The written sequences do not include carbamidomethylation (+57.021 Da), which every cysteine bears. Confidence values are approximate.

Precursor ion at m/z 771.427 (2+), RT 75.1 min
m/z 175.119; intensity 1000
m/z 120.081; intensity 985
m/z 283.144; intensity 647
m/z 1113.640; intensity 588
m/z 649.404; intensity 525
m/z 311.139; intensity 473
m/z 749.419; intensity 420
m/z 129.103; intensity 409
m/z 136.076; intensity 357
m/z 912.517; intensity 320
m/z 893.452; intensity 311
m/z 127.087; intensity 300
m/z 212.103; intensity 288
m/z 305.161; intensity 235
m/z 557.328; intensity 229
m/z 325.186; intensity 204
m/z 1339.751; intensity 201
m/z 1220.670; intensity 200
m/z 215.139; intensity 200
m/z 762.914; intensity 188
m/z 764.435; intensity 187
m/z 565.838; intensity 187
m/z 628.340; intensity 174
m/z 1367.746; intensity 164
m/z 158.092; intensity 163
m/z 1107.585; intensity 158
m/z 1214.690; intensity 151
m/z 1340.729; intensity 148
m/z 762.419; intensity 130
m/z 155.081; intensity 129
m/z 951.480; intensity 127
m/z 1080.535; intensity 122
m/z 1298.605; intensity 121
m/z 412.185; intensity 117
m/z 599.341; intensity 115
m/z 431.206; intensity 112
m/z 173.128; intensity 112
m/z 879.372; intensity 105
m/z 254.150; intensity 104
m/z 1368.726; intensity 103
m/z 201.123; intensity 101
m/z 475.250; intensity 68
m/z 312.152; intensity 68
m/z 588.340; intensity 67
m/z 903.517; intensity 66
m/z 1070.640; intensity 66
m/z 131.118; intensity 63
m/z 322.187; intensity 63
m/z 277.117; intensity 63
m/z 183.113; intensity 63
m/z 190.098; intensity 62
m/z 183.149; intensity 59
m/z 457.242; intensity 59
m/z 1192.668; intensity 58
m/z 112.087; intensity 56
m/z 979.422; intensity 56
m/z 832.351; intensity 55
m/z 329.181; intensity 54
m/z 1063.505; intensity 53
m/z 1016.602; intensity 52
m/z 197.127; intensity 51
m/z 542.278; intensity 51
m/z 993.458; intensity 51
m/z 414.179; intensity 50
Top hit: FYTPLRDTLLFR
Certainty: almost certain, 99%
Chemical formula: C74H112N18O18 | Calculated mass: 1540.8402 Da | Matched intensity: 61% | From protein: Uncharacterized protein (DPMN_186528, A0A9D4DNF8)
Ions assigned: 175.12 -> y1; 322.19 -> y2; 649.40 -> y5; 764.44 -> y6; 565.84 -> y9++; 311.14 -> b2; 412.19 -> b3; 893.45 -> b7; 1107.59 -> b9; 1220.67 -> b10; 1367.75 -> b11; 158.09 -> y1-NH3; 305.16 -> y2-NH3; 1113.64 -> y9-NH3; 557.33 -> y9-NH3++; 1214.69 -> y10-NH3; 283.14 -> a2; 1192.67 -> a10; 762.42 -> precursor-H2O++; 762.91 -> precursor-NH3++; 197.13 -> internal TL-H2O; 215.14 -> internal TL; 112.09 -> Imm-R-NH3; 120.08 -> Imm-F; 136.08 -> Imm-Y

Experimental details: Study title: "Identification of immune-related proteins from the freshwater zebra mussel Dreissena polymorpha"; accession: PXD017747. Taxon: Dreissena polymorpha. Cleaved with trypsin. The data come from Q Exactive HF.